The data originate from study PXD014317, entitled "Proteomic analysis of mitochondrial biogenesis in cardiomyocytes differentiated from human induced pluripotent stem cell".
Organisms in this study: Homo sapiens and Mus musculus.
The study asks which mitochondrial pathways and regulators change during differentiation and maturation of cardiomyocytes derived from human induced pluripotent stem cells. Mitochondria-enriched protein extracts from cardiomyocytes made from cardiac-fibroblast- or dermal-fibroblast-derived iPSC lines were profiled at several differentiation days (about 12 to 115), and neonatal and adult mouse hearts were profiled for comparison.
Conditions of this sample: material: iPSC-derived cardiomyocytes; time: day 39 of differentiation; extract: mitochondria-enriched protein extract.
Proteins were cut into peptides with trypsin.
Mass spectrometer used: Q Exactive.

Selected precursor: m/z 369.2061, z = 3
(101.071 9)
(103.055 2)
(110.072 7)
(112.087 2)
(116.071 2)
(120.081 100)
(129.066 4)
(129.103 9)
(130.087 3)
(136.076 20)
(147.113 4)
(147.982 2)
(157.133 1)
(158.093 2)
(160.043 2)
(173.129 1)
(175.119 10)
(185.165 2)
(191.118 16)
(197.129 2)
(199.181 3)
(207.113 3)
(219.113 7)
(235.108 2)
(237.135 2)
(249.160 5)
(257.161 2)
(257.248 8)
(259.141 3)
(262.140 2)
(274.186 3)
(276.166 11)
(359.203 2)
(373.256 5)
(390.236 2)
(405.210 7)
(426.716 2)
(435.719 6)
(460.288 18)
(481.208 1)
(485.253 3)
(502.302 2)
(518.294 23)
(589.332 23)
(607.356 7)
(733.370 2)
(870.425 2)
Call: QM[+15.9949]IKAQKDK, near certain, 99%
Mods: oxidation on M2
Molecular formula: C46H84N14O15S
Monoisotopic mass: 1104.5961 Da
Bond coverage: 5 of 8
Protein match: Peptidyl-prolyl cis-trans isomerase D (Ppid, Q9CR16)
Position in protein: 352-360
Taxon: Mus musculus
Observed mass: 1104.596 Da
Peaks accounted for: 101.071 (a1), 129.103 (y1-H2O), 130.087 (y1-NH3), 147.113 (y1), 259.141 (b4(2+)), 262.140 (y2), 390.236 (y3), 518.294 (y4), 589.332 (y5)